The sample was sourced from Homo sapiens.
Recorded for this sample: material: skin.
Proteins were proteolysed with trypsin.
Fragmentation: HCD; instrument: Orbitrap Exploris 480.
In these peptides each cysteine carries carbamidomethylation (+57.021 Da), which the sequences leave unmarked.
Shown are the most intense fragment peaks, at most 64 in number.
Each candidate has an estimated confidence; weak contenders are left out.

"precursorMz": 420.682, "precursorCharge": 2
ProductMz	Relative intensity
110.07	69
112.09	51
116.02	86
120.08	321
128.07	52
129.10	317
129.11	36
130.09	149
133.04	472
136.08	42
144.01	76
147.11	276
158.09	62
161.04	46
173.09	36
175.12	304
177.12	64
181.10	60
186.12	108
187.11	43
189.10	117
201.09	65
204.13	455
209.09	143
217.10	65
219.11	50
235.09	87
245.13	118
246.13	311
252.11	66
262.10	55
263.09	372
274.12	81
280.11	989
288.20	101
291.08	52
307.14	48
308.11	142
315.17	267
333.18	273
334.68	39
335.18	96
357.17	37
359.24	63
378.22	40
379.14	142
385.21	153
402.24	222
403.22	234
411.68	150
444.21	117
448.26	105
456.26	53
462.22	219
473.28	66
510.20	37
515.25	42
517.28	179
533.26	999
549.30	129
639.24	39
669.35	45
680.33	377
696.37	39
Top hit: CFAEEGK
Confidence: 99%
Intensity explained: 59%; Organism: Homo sapiens; Observed mass: 839.349 Da; Specificity: one end was not made by the enzyme; Residues the ladder does not order: none
Explained peaks:
- 120.08: immonium F
- 129.10: y_1-H2O
- 130.09: y_1-NH3
- 133.04: a_1
- 147.11: y_1
- 173.09: internal AE-CO
- 186.12: y_2-H2O
- 187.11: y_2-NH3
- 201.09: internal AE
- 204.13: y_2
- 219.11: internal FA
- 280.11: a_2
- 308.11: b_2
- 315.17: y_3-H2O
- 333.18: y_3
- 379.14: b_3
- 411.68: precursor-H2O^2
- 444.21: y_4-H2O
- 462.22: y_4
- 515.25: y_5-H2O
- 533.26: y_5
- 680.33: y_6